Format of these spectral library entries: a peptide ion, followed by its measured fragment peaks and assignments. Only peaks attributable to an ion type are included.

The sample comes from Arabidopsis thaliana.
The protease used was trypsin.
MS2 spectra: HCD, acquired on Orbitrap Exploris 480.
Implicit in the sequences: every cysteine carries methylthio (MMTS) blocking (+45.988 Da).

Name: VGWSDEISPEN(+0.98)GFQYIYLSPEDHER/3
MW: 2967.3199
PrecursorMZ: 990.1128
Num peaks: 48
120.081 15 immonium F
136.076 41 immonium Y
157.098 6 b(2)
159.092 62 immonium W
175.120 10 y(1)
227.103 6 internal PE
244.109 11 internal GW
245.078 5 internal DE
249.161 7 internal YI-CO
276.135 5 internal FQ
277.155 6 internal YI
332.110 13 internal SDE
342.131 5 internal PEN(+0.98)
343.178 8 b(3)
391.676 11 y(6)^2
430.210 5 b(4)
435.192 11 y(7)^2
441.222 30 y(3)
445.194 8 internal SDEI
448.184 5 internal N(+0.98)GFQ
545.236 6 b(5)
546.222 5 internal PEN(+0.98)GF
556.249 9 y(4)
646.286 6 a(6)
656.269 7 b(6)-H2O
674.280 27 b(6)
759.370 7 a(7)
782.345 76 y(6)
787.366 16 b(7)
851.368 5 y(7)-H2O
856.381 10 b(8)-H2O
869.378 90 y(7)
874.396 12 b(8)
877.414 6 y(14)^2
934.931 8 y(15)^2
982.462 52 y(8)
1047.977 29 y(17)^2
1091.494 19 y(18)^2
1100.488 7 b(10)
1127.516 5 y(9)-H2O
1145.526 100 y(9)
1258.610 31 y(10)
1272.541 6 b(12)
1421.672 25 y(11)
1547.666 9 b(14)
1549.723 9 y(12)
1753.823 7 y(14)
1868.852 6 y(15)
Confidence in the match: 99%

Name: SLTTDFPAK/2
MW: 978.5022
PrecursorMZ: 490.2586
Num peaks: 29
120.081 11 immonium F
129.103 17 y(1)-H2O
130.087 8 y(1)-NH3
141.103 2 internal PA-CO
147.113 12 y(1)
169.098 4 internal PA
173.129 100 a(2)
175.108 2 internal TT-CO
185.093 4 internal TT-H2O
187.145 1 internal LT-CO
201.124 22 b(2)
203.103 9 internal TT
215.140 2 internal LT
218.151 4 y(2)
297.193 3 y(3)-H2O
300.120 3 internal TTD-H2O
302.172 3 b(3)
315.204 40 y(3)
318.130 5 internal TTD
364.151 2 internal TDF
381.197 2 y(7)-H2O^2
462.272 17 y(4)
465.200 2 internal TTDF
481.255 3 p-H2O^2
577.300 8 y(5)
647.304 3 b(6)-H2O
678.347 16 y(6)
761.384 3 y(7)-H2O
779.395 42 y(7)
Confidence in the match: 99%

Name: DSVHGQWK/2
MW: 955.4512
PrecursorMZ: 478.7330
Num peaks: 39
129.103 47 y(1)-H2O
130.087 32 y(1)-NH3
147.113 39 y(1)
159.092 42 immonium W
175.072 27 a(2)
185.056 5 b(2)-H2O
186.088 7 internal GQ
195.088 10 internal HG
203.067 30 b(2)
237.135 8 internal VH
284.125 12 b(3)-H2O
315.183 3 y(2)-H2O
316.166 5 y(2)-NH3
323.147 20 internal HGQ
328.170 100 y(5)^2
333.193 33 y(2)
372.167 5 internal GQW
377.704 22 y(6)^2
411.200 11 a(4)
421.220 17 y(7)^2
422.216 4 internal VHGQ
439.194 18 b(4)
443.241 6 y(3)-H2O
444.224 8 y(3)-NH3
461.252 7 y(3)
469.729 9 p-H2O^2
470.223 9 p-NH3^2
496.216 14 b(5)
501.248 4 y(4)-NH3
509.224 11 internal HGQW
518.273 81 y(4)
596.280 7 a(6)
606.264 6 b(6)-H2O
624.275 32 b(6)
638.312 3 y(5)-NH3
655.333 89 y(5)
754.401 14 y(6)
782.360 7 a(7)
810.355 7 b(7)
Confidence in the match: 99%

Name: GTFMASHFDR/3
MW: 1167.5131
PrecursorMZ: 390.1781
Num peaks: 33
120.081 100 immonium F
131.082 34 a(2)
141.066 6 b(2)-H2O
159.077 18 b(2)
175.090 12 internal MA-CO
175.119 28 y(1)
197.104 3 internal SH-CO
203.086 6 internal MA
225.099 6 internal SH
251.122 35 internal FM-CO
278.125 2 internal ASH-H2O
279.117 9 internal FM
287.641 31 y(4)^2
290.146 7 y(2)
296.137 4 internal ASH
322.153 6 y(5)-H2O^2
331.157 28 y(5)^2
357.671 3 y(6)-H2O^2
366.676 27 y(6)^2
384.176 2 p-H2O^3
420.189 2 y(3)-NH3
423.191 2 y(7)-H2O^2
432.196 23 y(7)^2
437.216 31 y(3)
505.731 5 y(8)^2
557.247 2 y(4)-NH3
574.275 18 y(4)
643.299 3 y(5)-H2O
661.307 31 y(5)
714.333 4 y(6)-H2O
732.344 57 y(6)
845.371 2 y(7)-H2O
863.385 12 y(7)
Confidence in the match: 99%